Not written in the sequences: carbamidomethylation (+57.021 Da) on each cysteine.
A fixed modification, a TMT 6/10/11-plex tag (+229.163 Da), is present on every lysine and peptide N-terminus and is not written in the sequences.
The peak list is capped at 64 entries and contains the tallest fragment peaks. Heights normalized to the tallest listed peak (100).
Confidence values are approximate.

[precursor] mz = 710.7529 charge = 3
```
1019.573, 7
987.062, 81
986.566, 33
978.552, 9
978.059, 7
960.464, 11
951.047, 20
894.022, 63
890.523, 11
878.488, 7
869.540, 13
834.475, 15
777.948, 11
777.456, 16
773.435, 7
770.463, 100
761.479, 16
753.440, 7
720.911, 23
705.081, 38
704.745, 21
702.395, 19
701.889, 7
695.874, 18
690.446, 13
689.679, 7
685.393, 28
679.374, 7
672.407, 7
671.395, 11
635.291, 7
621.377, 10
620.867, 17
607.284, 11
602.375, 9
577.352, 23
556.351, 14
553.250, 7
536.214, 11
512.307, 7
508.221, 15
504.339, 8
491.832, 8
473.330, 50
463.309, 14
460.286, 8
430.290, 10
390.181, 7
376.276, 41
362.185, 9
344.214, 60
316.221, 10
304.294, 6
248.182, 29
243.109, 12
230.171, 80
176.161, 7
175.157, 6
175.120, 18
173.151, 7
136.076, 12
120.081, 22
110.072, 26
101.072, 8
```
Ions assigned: y1 = 376.276 | y2 = 463.309 | y3 = 577.352 | y4 = 690.446 | y5 = 761.479 | y6 = 890.523 | y7 = 1019.573 | y9 2+ = 753.440 | y12 2+ = 894.022 | b1 = 344.214 | b3 = 512.307 | b5 2+ = 491.832 | b6 2+ = 556.351 | b7 2+ = 620.867 | b8 2+ = 685.393 | b9 2+ = 720.911 | b10 2+ = 777.456 | b11 2+ = 834.475 | a1 = 316.221 | parent-H2O 3+ = 704.745 | parent-NH3 3+ = 705.081 | cleaved tag = 230.171
Proposed peptides: {"NPALKEEEALNSK": "confident"}
PTMs: only the fixed ones
Elemental formula: C85[13C]12H163N20[15N]3O29
Precursor mass error: +3.2 ppm
Matched intensity: 44%
Species: Rattus norvegicus
Neutral mass: 2129.237 Da
Residues whose order the peaks leave open: P2-A3

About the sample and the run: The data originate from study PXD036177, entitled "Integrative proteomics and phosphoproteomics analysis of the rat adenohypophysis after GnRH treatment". Species of origin: Rattus norvegicus. Conditions of this sample: material: adenohypophysis; multiplexed conditions: negative control and GnRH (gonadorelin) treated. For digestion, trypsin was used. These are HCD spectra acquired on Q Exactive HF.